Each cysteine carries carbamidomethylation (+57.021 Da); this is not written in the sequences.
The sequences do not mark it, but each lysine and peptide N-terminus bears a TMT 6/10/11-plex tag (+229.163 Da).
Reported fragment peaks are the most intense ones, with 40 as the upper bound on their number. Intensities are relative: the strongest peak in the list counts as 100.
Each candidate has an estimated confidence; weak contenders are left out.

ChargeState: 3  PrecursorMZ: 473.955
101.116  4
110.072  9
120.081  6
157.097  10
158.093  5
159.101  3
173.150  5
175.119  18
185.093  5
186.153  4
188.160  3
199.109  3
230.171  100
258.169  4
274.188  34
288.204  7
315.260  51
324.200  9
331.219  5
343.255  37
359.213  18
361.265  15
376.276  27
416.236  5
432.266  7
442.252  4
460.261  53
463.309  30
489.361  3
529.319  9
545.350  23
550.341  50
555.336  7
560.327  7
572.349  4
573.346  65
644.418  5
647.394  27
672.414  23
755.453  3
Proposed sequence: ETLVTPSSK
Reliability: 0.99
PTMs: only the fixed ones
Formula: C57[13C]8H112N12[15N]2O20
Calculated monoisotopic mass: 1418.8386 Da
Share of listed intensity explained: 67%
Bond coverage: 8 of 8
Taxon: Mus musculus
Neutral mass: 1418.843 Da
Fragment assignments:
- 376.276: y1
- 463.309: y2
- 550.341: y3
- 647.394: y4
- 324.200: y4++
- 359.213: b1
- 460.261: b2
- 573.346: b3
- 672.414: b4
- 442.252: b2-H2O
- 555.336: b3-H2O
- 755.453: b5-H2O
- 331.219: a1
- 432.266: a2
- 545.350: a3
- 644.418: a4
- 157.097: int(PS-CO)
- 185.093: int(PS)
- 199.109: int(TP)
- 230.171: cleaved tag

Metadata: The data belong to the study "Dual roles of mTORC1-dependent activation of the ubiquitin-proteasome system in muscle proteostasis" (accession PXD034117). The specimen is from Mus musculus. Conditions of this sample: material: skeletal muscle. Enzyme: trypsin. Note that the instrument was Q Exactive HF.